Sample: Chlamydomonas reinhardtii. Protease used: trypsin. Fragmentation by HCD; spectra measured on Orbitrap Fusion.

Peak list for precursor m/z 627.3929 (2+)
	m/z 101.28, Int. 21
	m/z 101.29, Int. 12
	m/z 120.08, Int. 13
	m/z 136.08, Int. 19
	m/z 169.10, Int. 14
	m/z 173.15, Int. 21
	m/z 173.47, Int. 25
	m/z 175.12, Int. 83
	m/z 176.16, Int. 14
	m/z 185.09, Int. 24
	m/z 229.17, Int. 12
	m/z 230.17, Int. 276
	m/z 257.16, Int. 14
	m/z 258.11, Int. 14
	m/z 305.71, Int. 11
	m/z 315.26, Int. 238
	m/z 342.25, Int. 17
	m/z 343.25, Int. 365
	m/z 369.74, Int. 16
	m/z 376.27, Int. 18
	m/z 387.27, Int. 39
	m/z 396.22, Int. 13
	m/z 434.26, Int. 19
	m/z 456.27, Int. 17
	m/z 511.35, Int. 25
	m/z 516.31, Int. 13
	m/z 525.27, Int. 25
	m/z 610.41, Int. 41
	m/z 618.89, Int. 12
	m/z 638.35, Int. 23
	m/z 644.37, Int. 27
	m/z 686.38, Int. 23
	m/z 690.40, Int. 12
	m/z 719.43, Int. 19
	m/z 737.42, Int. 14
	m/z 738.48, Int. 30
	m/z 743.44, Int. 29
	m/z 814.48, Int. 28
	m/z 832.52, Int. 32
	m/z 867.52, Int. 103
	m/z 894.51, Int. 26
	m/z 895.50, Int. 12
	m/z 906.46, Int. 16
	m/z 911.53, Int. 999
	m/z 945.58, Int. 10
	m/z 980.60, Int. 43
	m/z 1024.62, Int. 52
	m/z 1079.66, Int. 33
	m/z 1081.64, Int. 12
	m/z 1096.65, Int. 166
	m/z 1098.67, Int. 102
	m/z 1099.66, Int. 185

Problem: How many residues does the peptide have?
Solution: 9 residues in total.

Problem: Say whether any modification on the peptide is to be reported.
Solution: Yes. What should be reported: a TMT 6/10/11-plex tag on the N-terminus.

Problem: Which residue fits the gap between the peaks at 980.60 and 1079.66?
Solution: Observed 99.06, residue mass 99.07, matched to valine (V).

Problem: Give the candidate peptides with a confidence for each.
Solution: [TMT6plex]-IPAVQEIVR
Estimated confidence: very high

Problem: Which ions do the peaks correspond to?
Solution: 169.10 -> int(PA); 175.12 -> y(1); 230.17 -> tag ion; 257.16 -> y(2)-NH3; 258.11 -> int(QE); 315.26 -> a(1); 343.25 -> b(1); 387.27 -> y(3); 396.22 -> int(PAVQ); 456.27 -> y(8)++; 511.35 -> b(3); 516.31 -> y(4); 525.27 -> int(PAVQE); 610.41 -> b(4); 618.89 -> precursor-NH3++; 638.35 -> int(PAVQEI); 644.37 -> y(5); 738.48 -> b(5); 743.44 -> y(6); 814.48 -> y(7); 867.52 -> b(6); 894.51 -> y(8)-NH3; 911.53 -> y(8); 980.60 -> b(7); 1079.66 -> b(8)

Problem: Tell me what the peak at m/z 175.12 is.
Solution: m/z 175.12 corresponds to y(1), i.e. the last residue (R), charge 1+.